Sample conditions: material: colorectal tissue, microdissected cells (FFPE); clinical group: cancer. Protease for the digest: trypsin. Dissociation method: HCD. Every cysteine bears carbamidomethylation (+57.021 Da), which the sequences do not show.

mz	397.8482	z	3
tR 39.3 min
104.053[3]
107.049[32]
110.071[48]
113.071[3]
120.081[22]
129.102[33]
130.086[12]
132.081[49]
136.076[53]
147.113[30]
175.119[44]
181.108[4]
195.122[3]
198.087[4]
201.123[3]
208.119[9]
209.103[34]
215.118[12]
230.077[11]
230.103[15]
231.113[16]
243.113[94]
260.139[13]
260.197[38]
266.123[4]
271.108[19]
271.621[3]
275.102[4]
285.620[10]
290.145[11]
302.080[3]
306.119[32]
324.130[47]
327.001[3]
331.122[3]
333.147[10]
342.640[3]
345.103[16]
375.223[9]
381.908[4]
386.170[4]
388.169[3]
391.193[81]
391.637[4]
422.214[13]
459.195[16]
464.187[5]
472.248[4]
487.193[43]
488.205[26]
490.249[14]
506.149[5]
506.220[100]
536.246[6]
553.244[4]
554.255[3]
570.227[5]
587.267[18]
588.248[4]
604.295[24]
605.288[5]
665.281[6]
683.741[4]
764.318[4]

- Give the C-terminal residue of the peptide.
  The residue is lysine (K).

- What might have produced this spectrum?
  HADYTNDDLK
Conf.: very strong
Close rivals: none found

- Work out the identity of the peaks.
  147.113 (y1), 260.197 (y2), 375.223 (y3), 490.249 (y4), 604.295 (y5), 209.103 (b2), 324.130 (b3), 487.193 (b4), 129.102 (y1-18), 130.086 (y1-17), 587.267 (y5-17), 306.119 (b3-18), 570.227 (b5-18), 285.620 (b5-18^2), 342.640 (b6-18^2), 181.108 (a2), 459.195 (a4), 331.122 (int TND), 345.103 (int NDD), 110.071 (imm H), 136.076 (imm Y)

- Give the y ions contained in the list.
  y1, y2, y3, y4 and y5.

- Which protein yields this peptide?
  Unconventional myosin-Vb (MYO5B, Q9ULV0), residues 1511 to 1520.

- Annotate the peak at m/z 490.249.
  m/z 490.249 is labelled y4, which refers to the last 4 residues (DDLK), charge 1+.

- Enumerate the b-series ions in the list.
  b2, b3 and b4.